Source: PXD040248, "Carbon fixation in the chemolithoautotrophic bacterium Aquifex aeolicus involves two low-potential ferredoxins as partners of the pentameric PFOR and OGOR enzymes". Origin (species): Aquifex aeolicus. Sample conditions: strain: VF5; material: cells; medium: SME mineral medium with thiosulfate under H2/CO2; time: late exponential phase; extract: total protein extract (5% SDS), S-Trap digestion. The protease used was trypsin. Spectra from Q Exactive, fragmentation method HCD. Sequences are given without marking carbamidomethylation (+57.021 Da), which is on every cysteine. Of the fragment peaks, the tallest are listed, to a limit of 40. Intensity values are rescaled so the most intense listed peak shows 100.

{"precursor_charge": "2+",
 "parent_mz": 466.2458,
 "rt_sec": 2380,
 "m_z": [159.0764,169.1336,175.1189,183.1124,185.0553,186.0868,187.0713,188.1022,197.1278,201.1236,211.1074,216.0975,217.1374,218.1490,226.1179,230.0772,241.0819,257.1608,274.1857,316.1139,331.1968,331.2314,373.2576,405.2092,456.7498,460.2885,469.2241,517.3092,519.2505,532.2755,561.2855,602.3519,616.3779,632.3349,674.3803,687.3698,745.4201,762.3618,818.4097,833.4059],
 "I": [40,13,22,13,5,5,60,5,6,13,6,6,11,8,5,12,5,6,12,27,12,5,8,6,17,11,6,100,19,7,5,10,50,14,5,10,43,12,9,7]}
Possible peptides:
* GEEVGSVVR | secure
Modified residues: none; Molecular formula: C38H66N12O15; Calculated mass: 930.4771 Da; Share of listed intensity explained: 60%; Bonds covered: 7 of 8; Source protein: Uridylate kinase (pyrH, O66929); Protein positions: 231-239; Organism: Aquifex aeolicus; Specificity: one end was not made by the enzyme
Ion assignments:
| m/z | ion |
|---|---|
| 517.3092 | y5 |
| 187.0713 | b2 |
| 616.3779 | y6 |
| 745.4201 | y7 |
| 159.0764 | a2 |
| 316.1139 | b3 |
| 175.1189 | y1 |
| 274.1857 | y2 |
| 460.2885 | y4 |
| 373.2576 | y3 |
| 257.1608 | y2-NH3 |